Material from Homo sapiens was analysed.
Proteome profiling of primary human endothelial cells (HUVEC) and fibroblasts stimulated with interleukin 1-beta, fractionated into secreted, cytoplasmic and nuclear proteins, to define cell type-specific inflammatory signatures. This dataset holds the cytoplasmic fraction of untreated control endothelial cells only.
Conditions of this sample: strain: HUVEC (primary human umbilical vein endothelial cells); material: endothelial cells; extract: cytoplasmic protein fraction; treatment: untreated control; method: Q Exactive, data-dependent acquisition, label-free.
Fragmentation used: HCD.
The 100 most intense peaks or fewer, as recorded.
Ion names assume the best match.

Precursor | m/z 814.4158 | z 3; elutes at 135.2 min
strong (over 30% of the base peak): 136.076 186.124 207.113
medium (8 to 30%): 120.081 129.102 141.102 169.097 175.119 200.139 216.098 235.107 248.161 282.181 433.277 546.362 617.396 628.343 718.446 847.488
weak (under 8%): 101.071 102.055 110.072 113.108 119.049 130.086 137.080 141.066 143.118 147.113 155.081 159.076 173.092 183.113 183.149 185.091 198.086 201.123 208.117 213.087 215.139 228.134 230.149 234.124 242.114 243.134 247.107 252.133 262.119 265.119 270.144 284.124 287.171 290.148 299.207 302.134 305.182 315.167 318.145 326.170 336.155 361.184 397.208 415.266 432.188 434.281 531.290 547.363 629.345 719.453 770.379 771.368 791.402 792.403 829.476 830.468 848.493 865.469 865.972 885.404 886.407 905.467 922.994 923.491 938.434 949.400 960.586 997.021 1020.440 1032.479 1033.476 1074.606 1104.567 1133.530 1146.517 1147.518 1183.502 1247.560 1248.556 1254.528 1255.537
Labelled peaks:
305.182 y3
433.277 y4
546.362 y5
617.396 y6
718.446 y7
847.488 y8
960.586 y9
1074.606 y10
865.469 y16(2+)
922.994 y17(2+)
235.107 b2
336.155 b3
1183.502 b10
1254.528 b11
186.124 y2-18
287.171 y3-18
415.266 y4-18
829.476 y8-18
830.468 y8-17
318.145 b3-18
432.188 b4-18
207.113 a2
155.081 internal TA-18
173.092 internal TA
198.086 internal TN-18
200.139 internal LN-28
215.139 internal IE-28
216.098 internal TN
228.134 internal LN
230.149 internal KT
234.124 internal NF-28
243.134 internal IE
247.107 internal YT-18
262.119 internal NF
265.119 internal YT
284.124 internal ETA-18
302.134 internal ETA
102.055 immonium E
120.081 immonium F
136.076 immonium Y
137.080 immonium Y M+1
208.117 a2 M+1
434.281 y4 M+1
547.363 y5 M+1
719.453 y7 M+1
848.493 y8 M+1
865.972 y16(2+) M+1
923.491 y17(2+) M+1
1255.537 b11 M+1
Putative peptide: AYTNFDAERDALNIETAIKTKG [very high]
Formula: C106H169N29O37; Share of listed intensity explained: 63%; Backbone bonds with an ion: 14 of 21; Precursor neutral mass: 2440.226 Da